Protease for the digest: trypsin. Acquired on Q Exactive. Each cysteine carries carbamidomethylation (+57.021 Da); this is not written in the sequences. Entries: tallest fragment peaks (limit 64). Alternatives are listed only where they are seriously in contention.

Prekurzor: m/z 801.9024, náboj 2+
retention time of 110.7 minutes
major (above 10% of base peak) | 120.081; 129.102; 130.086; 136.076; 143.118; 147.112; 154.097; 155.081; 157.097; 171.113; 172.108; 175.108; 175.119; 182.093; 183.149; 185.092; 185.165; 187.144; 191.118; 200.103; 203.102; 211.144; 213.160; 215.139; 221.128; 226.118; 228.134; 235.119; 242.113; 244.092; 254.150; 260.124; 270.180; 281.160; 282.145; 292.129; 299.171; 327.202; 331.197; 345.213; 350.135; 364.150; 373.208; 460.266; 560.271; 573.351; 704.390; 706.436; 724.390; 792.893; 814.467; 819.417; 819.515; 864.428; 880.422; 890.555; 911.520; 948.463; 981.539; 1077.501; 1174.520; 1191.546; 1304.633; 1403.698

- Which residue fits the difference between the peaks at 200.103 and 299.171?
  For a gap of 99.068, the match is valine (V), with residue mass 99.068.

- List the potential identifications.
  QAVLNEEDMLWVR (almost certain, 99%)

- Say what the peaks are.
  a2 at 172.11; y1 at 175.12; b2-H2O at 182.09; b2 at 200.10; b3-H2O at 281.16; b3-NH3 at 282.15; b3 at 299.17; internal VLN at 327.20; y3 at 460.27; y4 at 573.35; y5 at 704.39; prec-H2O++ at 792.89; y6 at 819.42; y7 at 948.46; y8 at 1077.50; y9-NH3 at 1174.52; y9 at 1191.55; y10 at 1304.63; y11 at 1403.70

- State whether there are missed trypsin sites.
  No.

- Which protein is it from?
  Syntaxin binding protein 3 (stxbp3, A0A8C4GL94), residues 275 to 287.